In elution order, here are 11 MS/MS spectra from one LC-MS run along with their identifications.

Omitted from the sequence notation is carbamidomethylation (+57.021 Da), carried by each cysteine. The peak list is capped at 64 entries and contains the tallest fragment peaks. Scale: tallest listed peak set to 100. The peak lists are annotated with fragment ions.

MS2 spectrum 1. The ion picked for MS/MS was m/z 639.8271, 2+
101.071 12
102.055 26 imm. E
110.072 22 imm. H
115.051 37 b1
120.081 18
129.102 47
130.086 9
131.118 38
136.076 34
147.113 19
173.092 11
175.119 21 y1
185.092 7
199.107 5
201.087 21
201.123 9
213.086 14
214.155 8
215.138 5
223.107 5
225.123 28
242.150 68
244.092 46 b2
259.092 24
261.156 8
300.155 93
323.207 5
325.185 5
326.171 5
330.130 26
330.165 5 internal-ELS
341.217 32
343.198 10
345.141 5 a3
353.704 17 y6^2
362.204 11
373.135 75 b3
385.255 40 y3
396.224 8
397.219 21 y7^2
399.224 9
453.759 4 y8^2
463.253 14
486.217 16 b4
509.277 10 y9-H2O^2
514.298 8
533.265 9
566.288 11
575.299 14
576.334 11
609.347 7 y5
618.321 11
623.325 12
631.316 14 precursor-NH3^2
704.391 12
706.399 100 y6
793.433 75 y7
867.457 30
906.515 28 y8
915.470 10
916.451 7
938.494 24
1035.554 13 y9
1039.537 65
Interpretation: [Carbamyl]-AEELSPSHPIR - 85%
Formula: C54H87N17O19 | Precursor mass error: +2.5 ppm | Order not fixed by the main ion series: S7-H8, P9-I10

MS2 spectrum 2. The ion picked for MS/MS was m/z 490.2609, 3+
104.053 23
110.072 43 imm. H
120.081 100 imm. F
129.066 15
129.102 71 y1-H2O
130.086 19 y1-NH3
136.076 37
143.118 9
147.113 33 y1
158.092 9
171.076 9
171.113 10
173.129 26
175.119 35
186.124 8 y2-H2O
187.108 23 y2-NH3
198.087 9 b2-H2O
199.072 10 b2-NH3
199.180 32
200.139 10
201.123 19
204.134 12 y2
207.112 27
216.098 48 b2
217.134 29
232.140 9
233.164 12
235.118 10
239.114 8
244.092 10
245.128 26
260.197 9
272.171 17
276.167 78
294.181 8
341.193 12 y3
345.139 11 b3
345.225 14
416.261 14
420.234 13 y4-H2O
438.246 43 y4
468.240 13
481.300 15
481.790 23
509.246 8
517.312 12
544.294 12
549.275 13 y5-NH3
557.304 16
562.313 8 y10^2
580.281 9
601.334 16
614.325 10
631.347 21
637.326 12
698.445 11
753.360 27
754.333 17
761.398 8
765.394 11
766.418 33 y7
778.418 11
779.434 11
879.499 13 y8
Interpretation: TNEPFISLQPHGK via the M+1 peak - 99%
Formula: C66H102N18O20 | Order not fixed by the main ion series: T1-N2, P4-F5, S7-Q9

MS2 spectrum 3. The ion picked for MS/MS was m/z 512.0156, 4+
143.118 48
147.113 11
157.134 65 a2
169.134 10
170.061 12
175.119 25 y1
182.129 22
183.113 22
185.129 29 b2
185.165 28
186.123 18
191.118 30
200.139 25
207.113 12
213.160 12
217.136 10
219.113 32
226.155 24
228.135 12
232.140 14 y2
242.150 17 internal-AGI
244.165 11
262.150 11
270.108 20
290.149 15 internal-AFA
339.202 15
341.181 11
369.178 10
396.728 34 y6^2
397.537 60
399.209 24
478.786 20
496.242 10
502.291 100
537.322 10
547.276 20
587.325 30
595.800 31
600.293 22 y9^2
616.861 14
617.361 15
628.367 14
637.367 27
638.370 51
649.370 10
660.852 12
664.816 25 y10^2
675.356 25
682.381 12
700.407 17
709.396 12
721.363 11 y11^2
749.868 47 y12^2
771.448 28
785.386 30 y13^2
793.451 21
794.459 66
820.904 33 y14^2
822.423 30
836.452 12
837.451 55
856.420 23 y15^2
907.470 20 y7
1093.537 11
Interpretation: LAFAAAGIEYEDKRFEGR via the M+2 peak - 99%
Formula: C92H139N25O28 | Order not fixed by the main ion series: L1-A2, Y10-E11, K13-E16

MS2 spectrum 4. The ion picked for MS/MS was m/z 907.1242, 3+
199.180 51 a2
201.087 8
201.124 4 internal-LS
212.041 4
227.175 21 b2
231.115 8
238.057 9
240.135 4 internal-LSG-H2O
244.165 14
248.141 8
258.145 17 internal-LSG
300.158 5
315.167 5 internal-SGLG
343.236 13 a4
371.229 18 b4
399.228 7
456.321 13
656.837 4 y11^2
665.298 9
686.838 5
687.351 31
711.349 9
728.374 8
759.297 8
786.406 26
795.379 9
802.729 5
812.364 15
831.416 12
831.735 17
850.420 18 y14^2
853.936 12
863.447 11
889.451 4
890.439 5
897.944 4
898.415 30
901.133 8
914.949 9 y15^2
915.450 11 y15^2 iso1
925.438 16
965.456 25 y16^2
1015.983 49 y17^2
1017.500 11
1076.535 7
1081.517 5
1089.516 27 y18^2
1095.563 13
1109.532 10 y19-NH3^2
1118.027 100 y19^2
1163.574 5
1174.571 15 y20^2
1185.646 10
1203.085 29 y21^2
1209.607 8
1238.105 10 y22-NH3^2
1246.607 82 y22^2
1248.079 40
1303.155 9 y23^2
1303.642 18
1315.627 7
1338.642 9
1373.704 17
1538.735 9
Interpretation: ILSGLGFTTEMQQRPVNHFSGGWR via the M+1 peak - 90%
Formula: C121H184N36O34S | Order not fixed by the main ion series: M11-Q13, R14-R24

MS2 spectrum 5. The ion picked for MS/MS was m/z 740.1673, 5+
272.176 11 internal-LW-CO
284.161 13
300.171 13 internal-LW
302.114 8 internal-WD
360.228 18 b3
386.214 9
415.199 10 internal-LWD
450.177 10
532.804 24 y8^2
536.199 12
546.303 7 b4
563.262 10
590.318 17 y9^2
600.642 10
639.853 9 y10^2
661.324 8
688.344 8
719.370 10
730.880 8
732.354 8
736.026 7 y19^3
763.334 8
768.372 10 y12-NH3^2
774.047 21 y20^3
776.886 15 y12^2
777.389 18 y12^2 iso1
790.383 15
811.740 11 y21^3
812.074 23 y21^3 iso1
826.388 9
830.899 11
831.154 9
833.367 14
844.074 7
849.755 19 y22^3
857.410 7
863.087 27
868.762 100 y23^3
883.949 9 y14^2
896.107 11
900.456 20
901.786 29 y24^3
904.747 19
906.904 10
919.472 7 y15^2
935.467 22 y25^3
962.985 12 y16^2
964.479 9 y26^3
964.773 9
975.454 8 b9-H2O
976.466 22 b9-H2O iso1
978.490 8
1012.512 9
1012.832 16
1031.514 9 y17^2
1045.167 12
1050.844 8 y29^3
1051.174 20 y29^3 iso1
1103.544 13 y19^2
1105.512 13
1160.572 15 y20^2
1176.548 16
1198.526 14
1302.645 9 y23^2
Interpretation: VFLWDSGSTVGNLNGSHSATINCVDYKPTRPFR via the M+1 peak - 95%
Formula: C163H247N47O50S | Order not fixed by the main ion series: V1-L3, D5-G7, G15-S16, T20-I21, N22-C23, Y26-R33

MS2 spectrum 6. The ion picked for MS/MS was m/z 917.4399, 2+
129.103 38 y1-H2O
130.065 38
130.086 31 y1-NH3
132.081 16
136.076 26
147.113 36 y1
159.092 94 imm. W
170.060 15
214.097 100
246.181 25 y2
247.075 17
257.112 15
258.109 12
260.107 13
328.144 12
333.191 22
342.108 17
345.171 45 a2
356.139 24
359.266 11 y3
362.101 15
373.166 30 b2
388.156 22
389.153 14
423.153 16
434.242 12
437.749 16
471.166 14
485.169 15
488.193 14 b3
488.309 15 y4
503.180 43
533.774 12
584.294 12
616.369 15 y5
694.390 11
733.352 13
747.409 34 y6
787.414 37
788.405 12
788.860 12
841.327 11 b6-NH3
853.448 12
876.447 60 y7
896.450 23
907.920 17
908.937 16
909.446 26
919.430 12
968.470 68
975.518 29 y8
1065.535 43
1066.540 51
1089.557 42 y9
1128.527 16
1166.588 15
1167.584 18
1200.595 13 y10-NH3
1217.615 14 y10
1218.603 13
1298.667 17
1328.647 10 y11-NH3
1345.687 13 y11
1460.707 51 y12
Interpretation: WWDQQNVEMQEIVK via the M+1 peak - 99%
Formula: C82H121N21O25S | Order not fixed by the main ion series: none

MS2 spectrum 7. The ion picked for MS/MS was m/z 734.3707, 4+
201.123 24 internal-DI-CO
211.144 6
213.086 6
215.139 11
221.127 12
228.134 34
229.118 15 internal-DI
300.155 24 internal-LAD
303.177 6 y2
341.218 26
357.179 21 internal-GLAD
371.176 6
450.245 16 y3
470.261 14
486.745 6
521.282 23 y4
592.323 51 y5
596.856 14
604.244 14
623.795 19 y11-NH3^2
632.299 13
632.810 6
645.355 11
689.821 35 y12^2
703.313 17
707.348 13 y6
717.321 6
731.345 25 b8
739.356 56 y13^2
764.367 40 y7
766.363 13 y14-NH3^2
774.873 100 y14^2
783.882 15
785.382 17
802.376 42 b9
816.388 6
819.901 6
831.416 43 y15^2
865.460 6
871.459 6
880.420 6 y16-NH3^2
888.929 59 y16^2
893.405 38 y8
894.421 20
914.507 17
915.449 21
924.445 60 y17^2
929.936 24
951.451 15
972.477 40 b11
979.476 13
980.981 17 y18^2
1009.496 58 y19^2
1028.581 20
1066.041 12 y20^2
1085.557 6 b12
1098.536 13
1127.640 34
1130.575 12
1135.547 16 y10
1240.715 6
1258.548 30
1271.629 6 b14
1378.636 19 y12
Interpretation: VVSGMEAGAIGLADIAVDQNKEGDAAFQR via the M+2 peak - 99%
Formula: C124H202N36O44S | Order not fixed by the main ion series: V1-G8, D18-Q19, N20-K21, Q28-R29

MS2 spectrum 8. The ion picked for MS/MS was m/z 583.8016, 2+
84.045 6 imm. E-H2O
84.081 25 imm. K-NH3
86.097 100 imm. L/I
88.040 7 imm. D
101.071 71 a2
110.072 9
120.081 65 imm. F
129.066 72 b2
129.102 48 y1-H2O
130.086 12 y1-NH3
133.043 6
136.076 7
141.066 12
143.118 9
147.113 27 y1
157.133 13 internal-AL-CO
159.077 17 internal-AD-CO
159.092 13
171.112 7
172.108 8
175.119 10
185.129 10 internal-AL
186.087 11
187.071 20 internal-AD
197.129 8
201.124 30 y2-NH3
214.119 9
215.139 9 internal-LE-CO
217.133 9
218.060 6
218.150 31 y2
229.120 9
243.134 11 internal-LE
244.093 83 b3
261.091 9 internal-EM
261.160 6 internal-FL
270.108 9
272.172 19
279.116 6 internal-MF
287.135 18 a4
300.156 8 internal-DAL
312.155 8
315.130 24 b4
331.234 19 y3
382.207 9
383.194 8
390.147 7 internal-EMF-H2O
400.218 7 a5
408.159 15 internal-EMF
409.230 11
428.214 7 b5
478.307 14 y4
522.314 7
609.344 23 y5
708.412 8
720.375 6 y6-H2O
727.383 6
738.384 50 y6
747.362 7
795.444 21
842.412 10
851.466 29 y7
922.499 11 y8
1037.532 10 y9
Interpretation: GADALEMFLAK via the M+1 peak - 99%
Formula: C52H84N12O16S | Order not fixed by the main ion series: G1-A2

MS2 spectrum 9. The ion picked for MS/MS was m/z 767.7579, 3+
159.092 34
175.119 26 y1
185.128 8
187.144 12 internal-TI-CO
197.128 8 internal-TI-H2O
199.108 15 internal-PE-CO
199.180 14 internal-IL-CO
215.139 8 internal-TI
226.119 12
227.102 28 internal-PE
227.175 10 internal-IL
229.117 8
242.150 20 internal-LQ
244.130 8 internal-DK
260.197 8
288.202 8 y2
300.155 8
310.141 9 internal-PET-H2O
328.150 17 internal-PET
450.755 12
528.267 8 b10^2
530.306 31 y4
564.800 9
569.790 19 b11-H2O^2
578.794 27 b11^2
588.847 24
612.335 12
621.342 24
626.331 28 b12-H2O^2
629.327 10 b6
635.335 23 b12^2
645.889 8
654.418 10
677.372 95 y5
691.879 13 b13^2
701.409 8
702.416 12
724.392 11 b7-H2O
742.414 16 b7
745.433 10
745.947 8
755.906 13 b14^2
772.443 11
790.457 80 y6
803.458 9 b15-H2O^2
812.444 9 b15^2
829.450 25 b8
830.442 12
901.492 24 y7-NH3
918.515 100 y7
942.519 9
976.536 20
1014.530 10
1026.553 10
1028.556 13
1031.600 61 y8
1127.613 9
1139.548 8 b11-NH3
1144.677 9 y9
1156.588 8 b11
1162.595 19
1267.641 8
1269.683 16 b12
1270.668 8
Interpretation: AADKDKLSPETILQLFNQLR via the M+1 peak - 99%
Formula: C102H170N28O32 | Order not fixed by the main ion series: A1-K6, P9-E10, N17-Q18

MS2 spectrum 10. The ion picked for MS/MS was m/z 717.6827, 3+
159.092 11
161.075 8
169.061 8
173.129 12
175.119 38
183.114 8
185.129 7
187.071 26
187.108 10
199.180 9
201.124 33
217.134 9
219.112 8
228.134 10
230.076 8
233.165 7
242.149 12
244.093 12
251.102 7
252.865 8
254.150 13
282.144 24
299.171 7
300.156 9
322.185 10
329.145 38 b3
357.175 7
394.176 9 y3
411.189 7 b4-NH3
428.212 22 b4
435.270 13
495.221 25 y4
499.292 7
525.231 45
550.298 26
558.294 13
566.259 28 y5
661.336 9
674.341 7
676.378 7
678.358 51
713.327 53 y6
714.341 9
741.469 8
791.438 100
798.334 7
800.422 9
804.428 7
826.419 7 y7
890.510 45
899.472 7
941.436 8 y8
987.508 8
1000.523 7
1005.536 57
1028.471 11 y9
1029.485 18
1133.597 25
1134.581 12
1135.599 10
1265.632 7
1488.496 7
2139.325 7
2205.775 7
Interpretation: VNDVVFPFGFSDIFATCSK via the M+1 peak - 99%
Formula: C100H144N22O29S | Order not fixed by the main ion series: V1-D3, V5-F10, C17-K19

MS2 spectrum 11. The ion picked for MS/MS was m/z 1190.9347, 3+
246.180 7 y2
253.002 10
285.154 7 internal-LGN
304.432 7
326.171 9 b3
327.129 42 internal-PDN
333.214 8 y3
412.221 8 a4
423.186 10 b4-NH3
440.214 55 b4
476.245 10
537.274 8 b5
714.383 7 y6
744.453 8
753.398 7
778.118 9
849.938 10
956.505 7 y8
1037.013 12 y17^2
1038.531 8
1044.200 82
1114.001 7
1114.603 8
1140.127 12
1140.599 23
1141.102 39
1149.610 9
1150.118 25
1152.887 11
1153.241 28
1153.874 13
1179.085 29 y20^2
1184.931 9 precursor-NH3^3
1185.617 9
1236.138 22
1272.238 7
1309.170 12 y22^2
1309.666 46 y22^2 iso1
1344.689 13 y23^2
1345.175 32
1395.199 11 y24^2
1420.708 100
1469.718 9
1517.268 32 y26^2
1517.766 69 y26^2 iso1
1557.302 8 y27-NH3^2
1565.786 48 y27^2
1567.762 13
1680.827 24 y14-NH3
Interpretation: IPDNPPFTAFLGNLPYDVEREDILEFFSSVK via the M+1 peak - 90%
Formula: C167H245N37O50 | Order not fixed by the main ion series: I1-D3, P6-F7, F10-L11, G12-L14, P15-I23, L24-E25, F26-S28, V30-K31

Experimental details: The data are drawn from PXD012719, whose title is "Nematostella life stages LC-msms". Sample species: Nematostella vectensis. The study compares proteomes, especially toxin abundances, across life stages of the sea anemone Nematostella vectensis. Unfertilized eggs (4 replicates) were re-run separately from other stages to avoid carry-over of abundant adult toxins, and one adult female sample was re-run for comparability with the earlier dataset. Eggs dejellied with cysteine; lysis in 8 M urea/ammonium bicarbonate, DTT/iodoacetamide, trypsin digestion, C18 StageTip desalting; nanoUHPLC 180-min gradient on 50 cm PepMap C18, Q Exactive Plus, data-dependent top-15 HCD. The protein sample was treated with trypsin for digestion. Fragmentation technique: HCD.